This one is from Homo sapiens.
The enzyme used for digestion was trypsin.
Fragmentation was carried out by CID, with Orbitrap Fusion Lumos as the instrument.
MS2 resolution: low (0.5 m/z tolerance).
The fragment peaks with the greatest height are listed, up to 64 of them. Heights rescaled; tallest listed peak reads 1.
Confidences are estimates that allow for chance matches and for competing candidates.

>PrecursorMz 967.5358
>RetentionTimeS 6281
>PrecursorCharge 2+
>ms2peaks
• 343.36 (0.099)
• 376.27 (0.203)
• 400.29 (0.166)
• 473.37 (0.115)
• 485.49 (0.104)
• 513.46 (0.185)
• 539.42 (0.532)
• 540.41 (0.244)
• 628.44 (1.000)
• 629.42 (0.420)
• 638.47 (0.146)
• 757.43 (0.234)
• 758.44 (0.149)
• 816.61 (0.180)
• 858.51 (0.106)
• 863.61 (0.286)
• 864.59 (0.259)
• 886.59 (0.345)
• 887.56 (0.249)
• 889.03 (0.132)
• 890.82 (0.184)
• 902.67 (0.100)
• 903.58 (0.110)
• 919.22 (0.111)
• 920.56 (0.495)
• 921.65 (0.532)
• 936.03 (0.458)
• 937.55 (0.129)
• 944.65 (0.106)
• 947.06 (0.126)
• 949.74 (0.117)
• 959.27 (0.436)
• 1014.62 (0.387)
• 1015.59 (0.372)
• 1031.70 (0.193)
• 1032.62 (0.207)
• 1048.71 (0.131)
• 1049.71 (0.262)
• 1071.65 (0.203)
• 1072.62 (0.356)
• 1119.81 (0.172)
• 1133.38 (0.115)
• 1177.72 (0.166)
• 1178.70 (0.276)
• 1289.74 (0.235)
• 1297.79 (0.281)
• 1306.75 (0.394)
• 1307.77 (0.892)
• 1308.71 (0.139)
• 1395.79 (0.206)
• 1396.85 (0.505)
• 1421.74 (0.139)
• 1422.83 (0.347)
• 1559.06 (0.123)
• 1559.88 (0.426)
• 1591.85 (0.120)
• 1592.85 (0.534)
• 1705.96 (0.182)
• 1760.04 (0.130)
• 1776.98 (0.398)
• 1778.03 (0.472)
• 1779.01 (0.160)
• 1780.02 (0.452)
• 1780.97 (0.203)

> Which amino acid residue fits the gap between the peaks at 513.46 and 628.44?
With a residue mass of 115.03, aspartate (D) matches the gap of 114.98.

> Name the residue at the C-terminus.
Lysine [K].

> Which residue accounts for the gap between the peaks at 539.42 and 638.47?
The gap equals 99.05 and corresponds to valine (V), which has a residue mass of 99.07.

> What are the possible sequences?
1. (+229.16)-IGIDEEQGPQVYK(+229.16) (high)

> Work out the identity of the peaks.
| m/z | ion |
|---|---|
| 628.44 | b4 |
| 539.42 | y2 |
| 920.56 | y6 |
| 629.42 | b4 isotope |
| 1306.75 | y9 |
| 1014.62 | b7 |
| 886.59 | b6 |
| 863.61 | y5 |
| 887.56 | b6 isotope |
| 540.41 | y2 isotope |
| 1289.74 | y9-NH3 |
| 757.43 | b5 |
| 1395.79 | b11 |
| 1071.65 | b8 |
| 376.27 | y1 |
| 1031.70 | y7-NH3 |
| 513.46 | b3 |
| 400.29 | b2 |
| 1177.72 | y8 |
| 758.44 | b5 isotope |
| 638.47 | y3 |
| 1421.74 | y10 |
| 1048.71 | y7 |
| 1591.85 | y12 |
| 903.58 | y6-NH3 |
| 858.51 | a6 |
| 485.49 | a3 |
| 343.36 | b1 |

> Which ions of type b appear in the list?
b1, b2, b3, b4, b5, b6, b7, b8 and b11.

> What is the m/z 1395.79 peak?
The signal at m/z 1395.79 corresponds to b11, namely the first 11 residues (IGIDEEQGPQV), charge 1+.

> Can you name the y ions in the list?
y1, y2, y3, y5, y6, y7, y8, y9, y10 and y12.

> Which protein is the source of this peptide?
Proteasome subunit alpha type-6 (PSMA6, P60900), residues 141 to 153.